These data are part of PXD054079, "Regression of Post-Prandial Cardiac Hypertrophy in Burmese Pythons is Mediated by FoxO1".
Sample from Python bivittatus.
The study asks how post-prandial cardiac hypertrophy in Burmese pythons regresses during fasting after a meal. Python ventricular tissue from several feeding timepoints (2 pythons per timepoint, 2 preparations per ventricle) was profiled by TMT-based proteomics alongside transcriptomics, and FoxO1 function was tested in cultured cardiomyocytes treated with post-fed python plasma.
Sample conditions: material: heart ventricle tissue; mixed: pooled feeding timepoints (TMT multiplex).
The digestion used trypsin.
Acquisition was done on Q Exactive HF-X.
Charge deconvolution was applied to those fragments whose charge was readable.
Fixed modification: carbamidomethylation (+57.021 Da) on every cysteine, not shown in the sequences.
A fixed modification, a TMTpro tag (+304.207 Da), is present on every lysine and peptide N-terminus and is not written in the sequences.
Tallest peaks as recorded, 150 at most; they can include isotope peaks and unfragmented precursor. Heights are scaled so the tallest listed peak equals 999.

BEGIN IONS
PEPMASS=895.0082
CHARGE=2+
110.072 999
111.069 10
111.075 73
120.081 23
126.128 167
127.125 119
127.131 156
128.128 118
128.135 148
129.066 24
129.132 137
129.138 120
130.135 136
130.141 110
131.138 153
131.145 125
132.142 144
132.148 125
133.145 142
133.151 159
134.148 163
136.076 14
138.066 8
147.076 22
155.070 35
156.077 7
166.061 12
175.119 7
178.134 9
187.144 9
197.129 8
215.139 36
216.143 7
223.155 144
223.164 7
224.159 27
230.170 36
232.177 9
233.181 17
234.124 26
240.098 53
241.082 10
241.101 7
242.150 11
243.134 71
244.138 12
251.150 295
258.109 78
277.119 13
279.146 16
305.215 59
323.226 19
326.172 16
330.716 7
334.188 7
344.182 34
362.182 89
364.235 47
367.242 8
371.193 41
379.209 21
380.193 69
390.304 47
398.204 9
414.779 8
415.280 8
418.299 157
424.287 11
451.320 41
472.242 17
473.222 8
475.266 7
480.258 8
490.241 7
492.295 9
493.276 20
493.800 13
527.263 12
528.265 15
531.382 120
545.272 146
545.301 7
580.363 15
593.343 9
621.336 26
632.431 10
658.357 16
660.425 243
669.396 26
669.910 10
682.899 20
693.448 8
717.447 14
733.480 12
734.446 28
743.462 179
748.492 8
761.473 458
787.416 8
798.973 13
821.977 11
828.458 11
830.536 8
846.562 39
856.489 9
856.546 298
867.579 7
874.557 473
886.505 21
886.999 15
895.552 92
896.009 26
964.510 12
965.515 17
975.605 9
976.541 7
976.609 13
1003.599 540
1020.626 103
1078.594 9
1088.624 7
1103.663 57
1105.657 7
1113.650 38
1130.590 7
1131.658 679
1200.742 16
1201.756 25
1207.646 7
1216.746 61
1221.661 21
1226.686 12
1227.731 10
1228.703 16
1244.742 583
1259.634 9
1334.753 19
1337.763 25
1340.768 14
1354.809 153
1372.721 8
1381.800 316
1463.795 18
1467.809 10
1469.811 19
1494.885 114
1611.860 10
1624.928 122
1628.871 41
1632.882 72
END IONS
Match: LLETIEQLHLEF (confidence 0.99)
Molecular formula: C77[13C]7H134N16[15N]2O24; Theoretical neutral mass: 1787.9994 Da; Mass error: +1.4 ppm; Intensity explained: 85%; Source protein: Alpha-actinin-2 (LOC103049266, A0A9F2WJN7); Protein positions: 438-449; Species: Python bivittatus; Neutral mass: 1788.002 Da; Termini: one end was not made by the enzyme; Order not shown by the fragments: E11-F12
Fragment ions:
m/z 110.07: imm(H)
m/z 111.08: imm(H) iso1
m/z 120.08: imm(F)
m/z 126.13: reporter
m/z 127.13: reporter
m/z 127.13: reporter
m/z 128.13: reporter
m/z 128.14: reporter
m/z 129.13: reporter
m/z 129.14: reporter
m/z 130.14: reporter
m/z 130.14: reporter
m/z 131.14: reporter
m/z 131.15: reporter
m/z 132.14: reporter
m/z 132.15: reporter
m/z 133.15: reporter
m/z 133.15: reporter
m/z 134.15: reporter
m/z 187.14: int TI-CO
m/z 197.13: int TI-H2O
m/z 215.14: int TI
m/z 216.14: int TI iso1
m/z 223.16: int LH-CO
m/z 224.16: int LH-CO iso1
m/z 240.10: int EQ-H2O
m/z 241.10: int EQ-H2O iso1
m/z 242.15: int QL
m/z 243.13: int LE
m/z 244.14: int LE iso1
m/z 251.15: int LH
m/z 258.11: int EQ
m/z 277.12: y2-H2O
m/z 305.22: cleaved tag
m/z 326.17: int LET-H2O
m/z 344.18: int LET
m/z 362.18: int HLE-H2O
m/z 364.24: int LHL
m/z 371.19: int IEQ
m/z 379.21: int QLH
m/z 380.19: int HLE
m/z 390.30: a1
m/z 418.30: b1
m/z 472.24: int TIEQ
m/z 473.22: int ETIE
m/z 492.30: int QLHL
m/z 493.28: int LHLE
m/z 527.26: y4-H2O
m/z 531.38: b2
m/z 545.27: y4
m/z 632.43: a3
m/z 658.36: y5
m/z 660.43: b3
m/z 733.48: a4
m/z 743.46: b4-H2O
m/z 761.47: b4
m/z 846.56: a5
m/z 856.55: b5-H2O
m/z 874.56: b5
m/z 975.61: a6
m/z 1003.60: b6
m/z 1103.66: a7
m/z 1113.65: b7-H2O
m/z 1131.66: b7
m/z 1216.75: a8
m/z 1244.74: b8
m/z 1381.80: b9
m/z 1494.89: b10